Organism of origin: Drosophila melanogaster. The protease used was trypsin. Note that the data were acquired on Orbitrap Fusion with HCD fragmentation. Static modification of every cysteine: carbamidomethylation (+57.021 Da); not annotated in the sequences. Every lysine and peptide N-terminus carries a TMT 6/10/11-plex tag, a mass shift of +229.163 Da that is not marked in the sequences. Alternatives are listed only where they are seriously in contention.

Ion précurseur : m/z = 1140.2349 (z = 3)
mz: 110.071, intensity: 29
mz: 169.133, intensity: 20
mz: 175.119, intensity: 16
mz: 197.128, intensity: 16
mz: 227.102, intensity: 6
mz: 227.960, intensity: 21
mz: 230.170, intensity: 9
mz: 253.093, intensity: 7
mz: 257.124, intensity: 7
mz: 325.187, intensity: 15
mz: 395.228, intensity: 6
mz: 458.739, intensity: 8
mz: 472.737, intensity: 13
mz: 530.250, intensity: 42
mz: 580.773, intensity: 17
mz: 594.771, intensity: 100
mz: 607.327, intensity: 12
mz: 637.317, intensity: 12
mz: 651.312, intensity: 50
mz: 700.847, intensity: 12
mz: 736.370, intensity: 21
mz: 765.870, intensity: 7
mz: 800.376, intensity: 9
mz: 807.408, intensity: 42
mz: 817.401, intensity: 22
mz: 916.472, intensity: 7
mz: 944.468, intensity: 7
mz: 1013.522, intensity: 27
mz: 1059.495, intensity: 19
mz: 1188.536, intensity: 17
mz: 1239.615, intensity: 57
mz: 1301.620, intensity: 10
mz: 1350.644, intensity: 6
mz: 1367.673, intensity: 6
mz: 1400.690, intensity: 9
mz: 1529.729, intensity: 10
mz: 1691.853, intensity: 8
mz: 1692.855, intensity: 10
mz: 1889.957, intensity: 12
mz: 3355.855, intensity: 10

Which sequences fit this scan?
TFEEAHDELVEPTPVQQPEPVPVMWER, 0.99

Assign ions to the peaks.
y1 175.119
y6 817.401
y7 916.472
y7²⁺ 458.739
y8 1013.522
y10 1239.615
y11 1367.673
y14 1691.853
y16 1889.957
b3 607.327
b4 736.370
b5 807.408
b6 944.468
b6²⁺ 472.737
b7 1059.495
b7²⁺ 530.250
b8 1188.536
b8²⁺ 594.771
b9 1301.620
b9²⁺ 651.312
b10 1400.690
b10²⁺ 700.847
b11 1529.729
y6-NH3 800.376
y11-NH3 1350.644
int. PV-CO 169.133
int. PV 197.128
int. EP 227.102
int. HD 253.093
int. QQ 257.124
int. PVQ 325.187
int. PTPV 395.228
Imm-H 110.071
intact tag 230.170
y14 isotope 1692.855

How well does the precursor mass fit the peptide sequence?
The error is +2.2 ppm relative to the theoretical m/z of 1140.2324.